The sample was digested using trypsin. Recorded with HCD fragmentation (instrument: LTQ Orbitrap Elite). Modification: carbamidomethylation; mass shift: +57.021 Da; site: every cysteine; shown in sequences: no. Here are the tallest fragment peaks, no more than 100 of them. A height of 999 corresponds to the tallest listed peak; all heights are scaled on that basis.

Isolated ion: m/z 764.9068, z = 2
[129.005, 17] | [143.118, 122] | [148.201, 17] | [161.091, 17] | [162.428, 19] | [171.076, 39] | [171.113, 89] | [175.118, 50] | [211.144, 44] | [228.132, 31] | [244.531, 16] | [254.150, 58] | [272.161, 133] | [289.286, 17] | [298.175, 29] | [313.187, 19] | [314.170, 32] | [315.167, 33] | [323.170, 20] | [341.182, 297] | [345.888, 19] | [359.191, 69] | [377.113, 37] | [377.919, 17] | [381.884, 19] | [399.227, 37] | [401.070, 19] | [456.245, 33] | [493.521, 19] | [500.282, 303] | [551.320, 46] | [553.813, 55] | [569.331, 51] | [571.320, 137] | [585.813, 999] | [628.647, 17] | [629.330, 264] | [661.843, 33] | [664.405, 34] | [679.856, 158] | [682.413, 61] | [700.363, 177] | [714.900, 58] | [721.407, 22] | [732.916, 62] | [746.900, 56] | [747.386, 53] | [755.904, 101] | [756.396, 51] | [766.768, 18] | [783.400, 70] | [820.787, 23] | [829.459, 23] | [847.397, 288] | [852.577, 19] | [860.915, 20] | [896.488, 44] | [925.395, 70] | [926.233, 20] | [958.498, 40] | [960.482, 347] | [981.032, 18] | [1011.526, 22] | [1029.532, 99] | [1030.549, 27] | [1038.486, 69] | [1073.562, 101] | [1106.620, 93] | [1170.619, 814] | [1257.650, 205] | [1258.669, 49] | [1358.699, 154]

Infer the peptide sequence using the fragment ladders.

Neutral mass 1527.799 Da (precursor m/z 764.9068, 2+).

From the C-terminus, the y series, with water plus one proton (19.018) as its origin:
y1 175.118: +156.100 = R
y 500.282: +325.164 = residues not identified by this step
y 571.320: +71.038 = A
y 700.363: +129.043 = E
y 847.397: +147.034 = M(+15.99)
y 960.482: +113.085 = L/I
y 1073.562: +113.080 = L/I
y 1170.619: +97.057 = P
y 1257.650: +87.031 = S
y 1358.699: +101.049 = T
Difference between MH+ and the last y ion: 170.11 = possibly A + V, or G + L/I

b ladder from the N-terminus, baseline proton = 1.007:
b2 171.113: +170.106 = possibly A + V, or G + L/I
b3 272.161: +101.048 = T
b4 359.191: +87.030 = S
b5 456.245: +97.054 = P
b6 569.331: +113.086 = L/I
b7 682.413: +113.082 = L/I
b9 958.498: +276.085 = possibly E + M(+15.99)
b10 1029.532: +71.034 = A
End of the b ladder to MH+ - H2O: 481.26 = residues not identified by this step

Together the steps give <170.106>TSPLLM[+15.9949]EA<325.164>R, with each open stretch written as its mass. Mass does not tell L from I, so L stands for either.

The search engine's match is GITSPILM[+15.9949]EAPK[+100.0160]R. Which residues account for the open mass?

- GI: calculated 170.106, observed 170.106
- PK[+100.0160]: calculated 325.164, observed 325.164
Whole peptide: calculated 1527.797 Da, measured 1527.799.

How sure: 0.99
Annotation:
ion	m/z
y9²⁺	585.813
y9	1170.619
y7	960.482
y3	500.282
b4-H2O	341.182
y6	847.397
y10²⁺	629.330
y10	1257.650
y5	700.363
y11²⁺	679.856
y11	1358.699
y4	571.320
b3	272.161
a2	143.118
parent-H2O²⁺	755.904
y8	1073.562
b10	1029.532
y9-CH4SO	1106.620
b2	171.113
y6-CH4SO	783.400
b4	359.191
b7	682.413
b3-H2O	254.150
y9-CH4SO²⁺	553.813
parent-NH3²⁺	756.396
b6	569.331
y1	175.118
b6-H2O	551.320
y7-CH4SO	896.488
PI internal	211.144
b9	958.498
ITSP internal	399.227
b7-H2O	664.405
b5	456.245
SPI internal	298.175
b10-H2O	1011.526